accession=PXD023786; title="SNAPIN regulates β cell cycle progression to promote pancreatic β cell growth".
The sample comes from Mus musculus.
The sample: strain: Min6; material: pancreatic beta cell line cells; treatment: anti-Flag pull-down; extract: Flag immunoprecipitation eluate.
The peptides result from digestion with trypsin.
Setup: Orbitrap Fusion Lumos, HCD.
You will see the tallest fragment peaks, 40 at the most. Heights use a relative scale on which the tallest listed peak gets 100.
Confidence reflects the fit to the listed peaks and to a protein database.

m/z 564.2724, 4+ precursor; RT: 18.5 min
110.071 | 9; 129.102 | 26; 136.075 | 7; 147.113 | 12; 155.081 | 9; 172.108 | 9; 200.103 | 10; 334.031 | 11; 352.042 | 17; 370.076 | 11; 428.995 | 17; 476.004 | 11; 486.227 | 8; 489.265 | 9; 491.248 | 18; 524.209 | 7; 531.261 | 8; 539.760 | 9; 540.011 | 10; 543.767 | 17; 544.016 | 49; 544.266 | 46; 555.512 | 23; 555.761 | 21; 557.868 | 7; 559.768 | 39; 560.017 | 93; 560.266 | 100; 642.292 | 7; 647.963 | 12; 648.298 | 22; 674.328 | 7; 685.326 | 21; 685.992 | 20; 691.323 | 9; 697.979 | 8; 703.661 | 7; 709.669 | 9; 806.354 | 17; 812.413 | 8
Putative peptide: QAISIRDHM[Oxidation]NTSAQGHSQEK - 0.90
Modifications: oxidation on M9
Elemental formula: C90H148N32O34S
Error: +2.2 ppm
Bonds covered: 6 of 19
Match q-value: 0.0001
Protein's organism: Mus musculus
Peak identities:
y1 147.113
y4 491.248
y6 685.326
y9++ 486.227
y17+++ 647.963
b2 200.103
y1-H2O 129.102
a2 172.108
precursor-H2O++++ 559.768
precursor-NH3++++ 560.017
imm. H 110.071
precursor-NH3++++ 13C 560.266
y17+++ 13C 648.298